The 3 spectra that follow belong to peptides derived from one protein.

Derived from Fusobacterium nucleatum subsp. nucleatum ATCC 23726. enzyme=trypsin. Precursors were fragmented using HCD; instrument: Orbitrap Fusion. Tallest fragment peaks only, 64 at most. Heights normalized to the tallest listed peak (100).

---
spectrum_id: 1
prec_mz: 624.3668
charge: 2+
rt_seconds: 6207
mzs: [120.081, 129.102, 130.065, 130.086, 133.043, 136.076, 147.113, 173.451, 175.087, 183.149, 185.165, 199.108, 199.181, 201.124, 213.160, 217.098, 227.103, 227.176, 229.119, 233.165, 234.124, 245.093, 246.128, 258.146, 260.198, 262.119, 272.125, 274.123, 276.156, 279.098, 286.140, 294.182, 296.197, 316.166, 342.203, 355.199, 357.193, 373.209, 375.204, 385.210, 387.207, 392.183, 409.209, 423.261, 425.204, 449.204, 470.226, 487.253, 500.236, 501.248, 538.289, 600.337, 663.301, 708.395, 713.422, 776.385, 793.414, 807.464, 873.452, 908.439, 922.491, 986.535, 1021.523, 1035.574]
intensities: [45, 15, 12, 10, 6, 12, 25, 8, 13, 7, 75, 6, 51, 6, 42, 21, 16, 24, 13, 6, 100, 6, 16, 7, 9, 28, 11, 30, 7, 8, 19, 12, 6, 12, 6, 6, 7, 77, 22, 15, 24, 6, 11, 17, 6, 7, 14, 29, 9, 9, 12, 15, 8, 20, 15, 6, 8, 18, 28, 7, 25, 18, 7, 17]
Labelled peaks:
y1 +K	147.113
y2 +I	260.198
y3 +Y	423.261
y4 +D	538.289
y6 +GL	708.395
y7 +V	807.464
y8 +D	922.491
y9 +I	1035.574
b2 +VL	213.160
y1-H2O	129.102
y1-NH3	130.086
a2	185.165
DVG internal	272.125
GLD internal	286.140
LID internal	342.203
IDVG internal	385.210
LDY internal	392.183
GLDY internal	449.204
Y immonium	136.076
Peptide matches:
* VLIDVGLDYIK [near certain, 99%]
Likely co-fragmented peptide: NFLC[Carbamidomethyl]LLNPEK (2+), giving b2 262.119, y2 276.156, y3 373.209, b3 375.204, y4 487.253, y5 600.337, y6 713.422, y7 873.452, y8 986.535

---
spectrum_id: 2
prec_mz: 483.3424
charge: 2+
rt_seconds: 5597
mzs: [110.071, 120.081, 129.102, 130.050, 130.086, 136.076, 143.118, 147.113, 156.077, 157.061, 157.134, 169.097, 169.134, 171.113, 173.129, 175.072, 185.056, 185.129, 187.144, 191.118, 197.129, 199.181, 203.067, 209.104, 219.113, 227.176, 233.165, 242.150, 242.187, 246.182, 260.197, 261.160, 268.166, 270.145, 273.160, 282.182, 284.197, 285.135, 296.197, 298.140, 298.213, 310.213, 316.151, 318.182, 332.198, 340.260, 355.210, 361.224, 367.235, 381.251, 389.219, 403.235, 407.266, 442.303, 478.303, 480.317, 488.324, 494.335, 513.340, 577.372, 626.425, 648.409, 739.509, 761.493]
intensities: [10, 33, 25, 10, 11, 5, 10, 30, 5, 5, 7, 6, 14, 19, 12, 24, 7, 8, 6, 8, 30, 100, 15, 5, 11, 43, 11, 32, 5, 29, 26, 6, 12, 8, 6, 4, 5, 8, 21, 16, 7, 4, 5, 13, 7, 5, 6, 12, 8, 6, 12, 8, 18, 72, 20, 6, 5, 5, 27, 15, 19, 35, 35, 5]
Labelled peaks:
y1 +K	147.113
y2 +V	246.182
y4 +PV	442.303
y5 +A	513.340
y6 +L	626.425
y7 +L	739.509
b2 +II	227.176
b3 +L	340.260
y1-H2O	129.102
y1-NH3	130.086
a2	199.181
APV internal	268.166
LAP internal	282.182
PVV internal	296.197
LLA internal	298.213
APVV internal	367.235
LAPV internal	381.251
Peptide matches:
* IILLAPVVK [near certain, 99%]
Likely co-fragmented peptide: DSIAVAFLK (2+), giving b2 203.067, y2 260.197, b3 316.151, y3 407.266, y4 478.303, y5 577.372, y6 648.409, y7 761.493

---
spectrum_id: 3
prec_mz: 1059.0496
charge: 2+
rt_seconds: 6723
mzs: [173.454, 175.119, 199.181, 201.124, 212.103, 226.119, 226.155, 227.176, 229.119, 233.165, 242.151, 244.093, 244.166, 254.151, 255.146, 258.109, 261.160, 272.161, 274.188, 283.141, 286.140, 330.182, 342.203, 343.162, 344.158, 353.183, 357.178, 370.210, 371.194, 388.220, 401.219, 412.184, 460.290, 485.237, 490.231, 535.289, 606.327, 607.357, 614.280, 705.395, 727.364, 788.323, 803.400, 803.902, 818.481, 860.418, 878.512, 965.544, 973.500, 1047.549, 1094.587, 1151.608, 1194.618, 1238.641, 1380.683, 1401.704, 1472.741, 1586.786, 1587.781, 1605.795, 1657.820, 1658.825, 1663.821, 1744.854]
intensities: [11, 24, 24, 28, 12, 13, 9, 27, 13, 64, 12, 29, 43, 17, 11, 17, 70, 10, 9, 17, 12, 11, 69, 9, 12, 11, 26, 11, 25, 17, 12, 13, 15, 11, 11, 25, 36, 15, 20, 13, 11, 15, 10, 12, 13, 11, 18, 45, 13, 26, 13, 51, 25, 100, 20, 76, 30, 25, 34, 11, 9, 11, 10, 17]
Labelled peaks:
y2 +PK	244.166
y4 +GS	388.220
y5 +F	535.289
y6 +A	606.327
y7 +V	705.395
y8 +I	818.481
y11 +GGD	1047.549
y12 +F	1194.618
y14 +GE	1380.683
y17 +PGA	1605.795
y17 2+	803.400
b2 +IL	227.176
b3 +D	342.203
y2-H2O	226.155
y4-H2O	370.210
y4-NH3	371.194
y10-NH3	973.500
y17-H2O	1587.781
a2	199.181
GPG internal	212.103
PGA internal	226.119
AGE internal	258.109
GPGA internal	283.141
DIG internal	286.140
GGDI internal	343.162
PGAGE internal	412.184
y17 2+ iso1	803.902
Peptide matches:
* ILDIGPGAGEFGGDIVAFGSPK [near certain, 99%]
Likely co-fragmented peptide: LFISANAYSGESGTIFSVVR (2+), giving y1 175.119, b2 261.160, y2 274.188, y4 460.290, y5 607.357, y8 878.512, y9 965.544, y10 1094.587, y11 1151.608, y12 1238.641, y13 1401.704, y14 1472.741, y15 1586.786, y16 1657.820, y17 1744.854

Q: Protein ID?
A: UvrABC system protein A (uvrA, D5RCJ7).

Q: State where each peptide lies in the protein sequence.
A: IILLAPVVK (165-173), ILDIGPGAGEFGGDIVAFGSPK (575-596), VLIDVGLDYIK (827-837).

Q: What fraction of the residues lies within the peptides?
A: Covered: 42 of 960 residues = 4%.